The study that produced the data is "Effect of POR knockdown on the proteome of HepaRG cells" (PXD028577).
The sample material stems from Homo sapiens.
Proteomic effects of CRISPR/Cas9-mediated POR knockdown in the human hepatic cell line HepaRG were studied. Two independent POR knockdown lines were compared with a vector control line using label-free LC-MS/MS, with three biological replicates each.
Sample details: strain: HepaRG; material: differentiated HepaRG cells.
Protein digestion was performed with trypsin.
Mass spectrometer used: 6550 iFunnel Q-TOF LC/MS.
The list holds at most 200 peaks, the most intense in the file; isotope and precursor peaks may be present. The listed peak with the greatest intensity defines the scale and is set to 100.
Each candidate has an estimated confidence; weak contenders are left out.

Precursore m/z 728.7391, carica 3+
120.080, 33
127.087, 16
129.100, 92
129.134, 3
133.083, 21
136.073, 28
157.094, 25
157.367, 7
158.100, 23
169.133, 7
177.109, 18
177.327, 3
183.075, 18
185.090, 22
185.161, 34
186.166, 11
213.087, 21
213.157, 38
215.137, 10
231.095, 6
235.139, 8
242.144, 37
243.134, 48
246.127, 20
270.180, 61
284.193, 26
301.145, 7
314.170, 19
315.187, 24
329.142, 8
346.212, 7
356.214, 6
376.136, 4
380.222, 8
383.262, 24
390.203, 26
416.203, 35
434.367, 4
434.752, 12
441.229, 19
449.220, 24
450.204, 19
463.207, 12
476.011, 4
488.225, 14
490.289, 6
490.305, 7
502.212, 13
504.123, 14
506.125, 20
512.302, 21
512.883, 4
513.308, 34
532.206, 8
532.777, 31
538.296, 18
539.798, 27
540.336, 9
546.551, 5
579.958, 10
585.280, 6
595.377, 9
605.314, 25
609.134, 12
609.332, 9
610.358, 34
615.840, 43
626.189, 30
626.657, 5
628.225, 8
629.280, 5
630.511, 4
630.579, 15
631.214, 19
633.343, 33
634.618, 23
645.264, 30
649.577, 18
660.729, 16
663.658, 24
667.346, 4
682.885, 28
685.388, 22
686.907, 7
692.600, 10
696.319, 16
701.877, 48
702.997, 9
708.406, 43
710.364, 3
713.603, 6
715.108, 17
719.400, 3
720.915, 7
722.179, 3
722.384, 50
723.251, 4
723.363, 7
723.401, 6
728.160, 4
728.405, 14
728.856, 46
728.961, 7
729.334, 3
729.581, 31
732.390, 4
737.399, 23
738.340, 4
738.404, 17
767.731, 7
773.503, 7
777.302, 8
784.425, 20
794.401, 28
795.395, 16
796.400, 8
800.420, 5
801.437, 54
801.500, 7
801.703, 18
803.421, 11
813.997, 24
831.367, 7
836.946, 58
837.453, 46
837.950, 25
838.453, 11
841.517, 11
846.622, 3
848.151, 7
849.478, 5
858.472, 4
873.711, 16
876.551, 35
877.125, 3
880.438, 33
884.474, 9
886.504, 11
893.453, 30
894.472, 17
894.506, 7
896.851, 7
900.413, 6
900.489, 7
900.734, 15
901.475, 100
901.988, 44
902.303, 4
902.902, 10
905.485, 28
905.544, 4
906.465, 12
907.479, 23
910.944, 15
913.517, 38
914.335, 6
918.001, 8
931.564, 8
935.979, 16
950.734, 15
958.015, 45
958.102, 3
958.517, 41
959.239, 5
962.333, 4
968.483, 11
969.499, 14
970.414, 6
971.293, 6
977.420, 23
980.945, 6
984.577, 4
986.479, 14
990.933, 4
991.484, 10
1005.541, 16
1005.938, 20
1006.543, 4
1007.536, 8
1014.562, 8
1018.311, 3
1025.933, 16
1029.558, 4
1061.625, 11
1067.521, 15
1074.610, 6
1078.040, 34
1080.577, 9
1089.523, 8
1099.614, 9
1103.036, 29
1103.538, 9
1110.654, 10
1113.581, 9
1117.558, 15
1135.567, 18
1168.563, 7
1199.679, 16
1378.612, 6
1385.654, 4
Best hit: (carb)-LLLEAQAATGFLLDPVKGER (0.80) or none of these (0.20)
Precursor neutral mass: 2183.195 Da
Ion assignments: 120.080 imm. F, 129.100 a1, 157.094 b1, 270.180 b2, 314.170 LEA internal, 329.142 EAQ internal, 356.214 LLE internal, 383.262 b3, 512.302 b4, 615.840 y11^2+, 685.388 y6, 701.877 y13^2+, 737.399 y14^2+, 800.420 y7, 801.437 y15^2+, 836.946 y16^2+, 837.453 y16^2+ 13C, 837.950 y16^2+ 13C2, 838.453 y16^2+ 13C3, 901.475 y17^2+, 913.517 y8, 958.015 y18^2+, 958.517 y18^2+ 13C, 1005.541 b19^2+, 1014.562 y19^2+